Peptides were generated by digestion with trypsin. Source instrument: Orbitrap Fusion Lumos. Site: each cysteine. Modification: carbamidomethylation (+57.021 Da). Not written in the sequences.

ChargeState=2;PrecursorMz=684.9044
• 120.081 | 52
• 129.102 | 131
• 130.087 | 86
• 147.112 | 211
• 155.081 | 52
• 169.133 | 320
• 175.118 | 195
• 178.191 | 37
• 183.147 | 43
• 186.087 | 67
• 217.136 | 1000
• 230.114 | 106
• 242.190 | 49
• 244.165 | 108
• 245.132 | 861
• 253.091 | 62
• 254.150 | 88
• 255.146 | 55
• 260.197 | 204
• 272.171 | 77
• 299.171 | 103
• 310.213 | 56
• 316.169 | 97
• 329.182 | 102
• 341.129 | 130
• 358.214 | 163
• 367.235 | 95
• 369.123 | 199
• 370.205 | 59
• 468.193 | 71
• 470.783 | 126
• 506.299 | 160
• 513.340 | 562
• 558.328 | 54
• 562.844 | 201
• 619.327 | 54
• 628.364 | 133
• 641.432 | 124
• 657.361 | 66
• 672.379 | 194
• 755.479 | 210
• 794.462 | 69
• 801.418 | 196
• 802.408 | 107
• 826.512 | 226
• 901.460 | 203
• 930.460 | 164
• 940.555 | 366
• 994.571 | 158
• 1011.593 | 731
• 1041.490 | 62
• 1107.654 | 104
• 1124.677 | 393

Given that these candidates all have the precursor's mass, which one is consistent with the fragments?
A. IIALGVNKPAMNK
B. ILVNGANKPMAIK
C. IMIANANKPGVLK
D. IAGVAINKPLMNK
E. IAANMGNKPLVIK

C, namely IMIANANKPGVLK. Ion types: b and y; matched: 2 for A, 3 for B, 15 for C, 2 for D and 4 for E.

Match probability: 0.99
Fragment assignments: 129.10 y1-H2O | 130.09 y1-NH3 | 147.11 y1 | 155.08 internal PG | 186.09 internal AN | 217.14 a2 | 245.13 b2 | 254.15 internal PGV | 260.20 y2 | 299.17 internal IAN | 316.17 internal MIA | 358.21 b3 | 367.24 internal PGVL | 370.21 internal IANA | 470.78 y9 2+ | 506.30 y10 2+ | 513.34 y5 | 562.84 y11 2+ | 628.36 y12 2+ | 641.43 y6 | 755.48 y7 | 826.51 y8 | 940.56 y9 | 994.57 y10-NH3 | 1011.59 y10 | 1107.65 y11-NH3 | 1124.68 y11